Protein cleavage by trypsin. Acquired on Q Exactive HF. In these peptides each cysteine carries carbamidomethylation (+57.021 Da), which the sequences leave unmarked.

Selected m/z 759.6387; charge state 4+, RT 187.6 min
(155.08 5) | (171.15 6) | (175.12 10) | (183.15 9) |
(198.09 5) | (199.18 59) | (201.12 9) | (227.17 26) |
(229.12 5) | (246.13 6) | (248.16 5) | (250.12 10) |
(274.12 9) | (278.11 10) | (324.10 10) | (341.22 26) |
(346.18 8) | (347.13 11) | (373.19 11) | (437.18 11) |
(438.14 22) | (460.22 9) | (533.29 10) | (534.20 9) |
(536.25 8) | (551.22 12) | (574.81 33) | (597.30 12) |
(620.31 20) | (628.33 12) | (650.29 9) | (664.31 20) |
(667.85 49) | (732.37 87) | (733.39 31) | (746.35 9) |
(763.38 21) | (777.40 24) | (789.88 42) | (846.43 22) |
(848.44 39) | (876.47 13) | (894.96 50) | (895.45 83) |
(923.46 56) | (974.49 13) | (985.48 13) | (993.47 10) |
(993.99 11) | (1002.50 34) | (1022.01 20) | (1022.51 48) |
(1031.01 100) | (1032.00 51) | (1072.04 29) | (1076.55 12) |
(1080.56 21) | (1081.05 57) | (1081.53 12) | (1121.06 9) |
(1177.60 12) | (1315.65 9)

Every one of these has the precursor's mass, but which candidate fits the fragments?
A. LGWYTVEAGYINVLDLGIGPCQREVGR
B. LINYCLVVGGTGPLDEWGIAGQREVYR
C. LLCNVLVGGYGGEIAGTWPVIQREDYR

LINYCLVVGGTGPLDEWGIAGQREVYR, candidate B. Totals of matched b and y ions: 1 for A, 15 for B and 2 for C.

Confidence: firm
Matched peaks: 155.08: internal-GP | 175.12: y1 | 199.18: a2 | 201.12: internal-LD-CO | 227.17: b2 | 229.12: internal-LD | 246.13: internal-CL-CO | 250.12: internal-NY-CO | 274.12: internal-CL | 278.11: internal-NY | 324.10: internal-YC | 341.22: b3 | 373.19: internal-CLV | 437.18: internal-YCL | 438.14: internal-NYC | 536.25: internal-YCLV | 551.22: internal-INYC | 574.81: y10²⁺ | 664.31: b5 | 667.85: y11²⁺ | 732.37: y12²⁺ | 777.40: b6 | 789.88: y13²⁺ | 846.43: y14²⁺ | 876.47: b7 | 894.96: y15²⁺ | 895.45: y15²⁺ M+1 | 923.46: y16²⁺ | 993.99: y18-NH3²⁺ | 1002.50: y18²⁺ | 1022.01: y19-H2O²⁺ | 1022.51: y19-NH3²⁺ | 1031.01: y19²⁺ | 1072.04: y20-NH3²⁺ | 1121.06: y21-H2O²⁺ | 1177.60: y22-H2O²⁺